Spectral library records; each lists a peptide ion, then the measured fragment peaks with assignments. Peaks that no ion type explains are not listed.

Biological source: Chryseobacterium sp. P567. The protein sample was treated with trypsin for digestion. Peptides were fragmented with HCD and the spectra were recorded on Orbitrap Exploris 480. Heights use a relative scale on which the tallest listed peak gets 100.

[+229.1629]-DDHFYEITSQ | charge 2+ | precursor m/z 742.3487
110.071: I = 13 <immonium H>
120.081: I = 52 <immonium F>
136.075: I = 31 <immonium Y>
147.076: I = 36 <y1>
197.128: I = 5 <internal IT-H2O>
215.139: I = 5 <internal IT>
216.098: I = 6 <y2-H2O>
217.082: I = 7 <y2-NH3>
230.170: I = 32 <tag ion>
234.108: I = 27 <y2>
283.144: I = 7 <internal FY-CO>
285.134: I = 8 <internal HF>
293.112: I = 9 <internal YE>
311.139: I = 6 <internal FY>
454.211: I = 43 <b5 2+>
460.223: I = 30 <b2>
518.732: I = 100 <b6 2+>
569.289: I = 7 <a3>
575.273: I = 5 <b7 2+>
597.283: I = 88 <b3>
616.792: I = 5 <b8-H2O 2+>
716.353: I = 15 <a4>
744.350: I = 44 <b4>
879.415: I = 6 <a5>
907.413: I = 17 <b5>
1008.466: I = 9 <a6>
1036.455: I = 42 <b6>
1149.538: I = 5 <b7>
ID confidence: near certain